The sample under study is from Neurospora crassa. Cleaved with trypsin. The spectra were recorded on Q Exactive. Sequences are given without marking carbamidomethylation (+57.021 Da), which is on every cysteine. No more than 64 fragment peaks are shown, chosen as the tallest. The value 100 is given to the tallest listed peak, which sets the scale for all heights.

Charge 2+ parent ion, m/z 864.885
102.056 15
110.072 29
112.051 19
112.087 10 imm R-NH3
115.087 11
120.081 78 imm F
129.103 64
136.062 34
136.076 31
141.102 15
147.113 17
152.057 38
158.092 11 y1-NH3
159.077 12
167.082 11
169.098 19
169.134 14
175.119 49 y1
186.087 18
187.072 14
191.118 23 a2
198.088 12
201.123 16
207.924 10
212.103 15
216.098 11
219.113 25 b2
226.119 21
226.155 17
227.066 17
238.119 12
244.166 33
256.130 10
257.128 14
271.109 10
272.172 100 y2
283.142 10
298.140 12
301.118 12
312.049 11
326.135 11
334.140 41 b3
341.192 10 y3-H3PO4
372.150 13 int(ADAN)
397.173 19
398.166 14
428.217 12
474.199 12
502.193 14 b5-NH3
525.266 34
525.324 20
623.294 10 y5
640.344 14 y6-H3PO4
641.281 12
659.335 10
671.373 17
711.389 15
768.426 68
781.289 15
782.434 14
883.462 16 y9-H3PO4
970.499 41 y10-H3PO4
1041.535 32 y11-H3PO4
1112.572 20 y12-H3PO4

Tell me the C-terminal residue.
The residue is arginine (R).

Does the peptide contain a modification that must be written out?
Yes, it is modified: phosphorylation on S15.

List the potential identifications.
FADANAASTAADALS[Phospho]PR
ID confidence: near certain, 99%

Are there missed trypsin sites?
No site was missed.

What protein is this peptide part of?
DNA replication ATP-dependent helicase/nuclease (NCU04749, V5IKU3), residues 1612 to 1628.

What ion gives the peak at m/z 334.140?
Assignment for m/z 334.140: b3, i.e. the first 3 residues (FAD), charge 1+.

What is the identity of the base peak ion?
Ion y2 is the peak at m/z 272.172: the last 2 residues (PR), charge 1+.